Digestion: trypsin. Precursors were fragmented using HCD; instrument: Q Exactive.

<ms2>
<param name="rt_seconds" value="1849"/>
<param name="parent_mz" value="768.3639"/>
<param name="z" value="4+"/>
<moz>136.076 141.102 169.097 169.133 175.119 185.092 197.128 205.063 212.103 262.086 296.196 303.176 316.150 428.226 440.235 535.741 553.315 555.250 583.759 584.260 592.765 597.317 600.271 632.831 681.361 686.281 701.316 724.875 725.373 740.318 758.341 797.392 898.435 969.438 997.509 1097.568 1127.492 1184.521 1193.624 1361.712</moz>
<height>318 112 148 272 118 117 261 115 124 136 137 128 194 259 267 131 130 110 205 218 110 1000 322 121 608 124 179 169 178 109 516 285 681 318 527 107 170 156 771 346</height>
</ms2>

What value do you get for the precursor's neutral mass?
The value is 3069.426 Da, the product of (m/z − 1.00728) and 4.

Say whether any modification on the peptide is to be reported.
Yes (oxidation on M14).

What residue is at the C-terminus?
That is arginine (R).

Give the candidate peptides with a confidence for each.
RVGDGDTGPNTGGM[+15.9949]GAYSPAPVVTDEIHQR
Reliability: 99%
Alternatives: nothing close

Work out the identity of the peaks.
136.08 [immonium Y], 141.10 [internal-PA-CO], 169.10 [internal-PA], 169.13 [internal-PV-CO], 175.12 [y1], 185.09 [internal-SP], 197.13 [internal-PV], 205.06 [internal-GM[+15.9949]], 212.10 [internal-PN], 262.09 [internal-GGM[+15.9949]], 296.20 [internal-PVV], 303.18 [y2], 316.15 [internal-VTD], 428.23 [b4], 440.24 [y3], 535.74 [b11++], 553.32 [y4], 555.25 [b12-H2O++], 583.76 [b13-H2O++], 584.26 [b13-NH3++], 592.77 [b13++], 597.32 [y10++], 600.27 [b6], 632.83 [y11++], 681.36 [y12++], 686.28 [b15-NH3++], 701.32 [b7], 724.88 [y13++], 725.37 [y13++ isotope], 758.34 [b8], 797.39 [y6], 898.44 [y7], 969.44 [b10], 997.51 [y8], 1127.49 [b12], 1184.52 [b13], 1193.62 [y10], 1361.71 [y12]

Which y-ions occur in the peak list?
y1, y2, y3, y4, y6, y7, y8, y10, y11, y12 and y13.

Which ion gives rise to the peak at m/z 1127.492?
The identity of the m/z 1127.492 peak is b12: the first 12 residues (RVGDGDTGPNTG), charge 1+.